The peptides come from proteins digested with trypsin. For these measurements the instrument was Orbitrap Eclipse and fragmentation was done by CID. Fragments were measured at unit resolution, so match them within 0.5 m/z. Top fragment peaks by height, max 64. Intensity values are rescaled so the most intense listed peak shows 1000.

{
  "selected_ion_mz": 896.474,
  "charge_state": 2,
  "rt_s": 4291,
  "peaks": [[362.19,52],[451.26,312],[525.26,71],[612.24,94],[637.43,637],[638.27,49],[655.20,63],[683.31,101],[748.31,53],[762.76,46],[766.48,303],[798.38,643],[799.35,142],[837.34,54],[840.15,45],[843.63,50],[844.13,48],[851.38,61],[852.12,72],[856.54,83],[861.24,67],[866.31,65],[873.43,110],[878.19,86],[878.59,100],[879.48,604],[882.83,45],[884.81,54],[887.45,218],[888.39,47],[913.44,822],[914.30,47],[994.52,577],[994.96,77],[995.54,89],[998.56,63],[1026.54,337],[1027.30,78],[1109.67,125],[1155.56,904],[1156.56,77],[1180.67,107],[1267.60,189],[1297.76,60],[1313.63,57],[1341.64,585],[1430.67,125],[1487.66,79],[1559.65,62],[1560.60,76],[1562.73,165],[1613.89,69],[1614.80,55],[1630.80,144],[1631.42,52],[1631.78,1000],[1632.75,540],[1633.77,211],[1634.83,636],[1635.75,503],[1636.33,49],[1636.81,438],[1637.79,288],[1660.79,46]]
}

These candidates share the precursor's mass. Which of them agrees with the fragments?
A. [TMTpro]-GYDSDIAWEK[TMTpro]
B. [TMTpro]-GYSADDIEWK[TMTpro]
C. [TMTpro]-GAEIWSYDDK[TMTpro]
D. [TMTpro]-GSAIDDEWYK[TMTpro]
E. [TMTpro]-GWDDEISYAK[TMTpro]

[TMTpro]-GYSADDIEWK[TMTpro] (B).

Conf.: 0.99
Peak assignments: 451.26 is y1, 637.43 is y2, 766.48 is y3, 879.48 is y4, 994.52 is y5, 1109.67 is y6, 1180.67 is y7, 1267.60 is y8, 1430.67 is y9, 362.19 is b1, 525.26 is b2, 612.24 is b3, 683.31 is b4, 798.38 is b5, 913.44 is b6, 1026.54 is b7, 1155.56 is b8, 1341.64 is b9, 998.56 is a7, 1313.63 is a9, 887.45 is precursor-H2O++, 638.27 is y2 13C, 799.35 is b5 13C, 914.30 is b6 13C, 1156.56 is b8 13C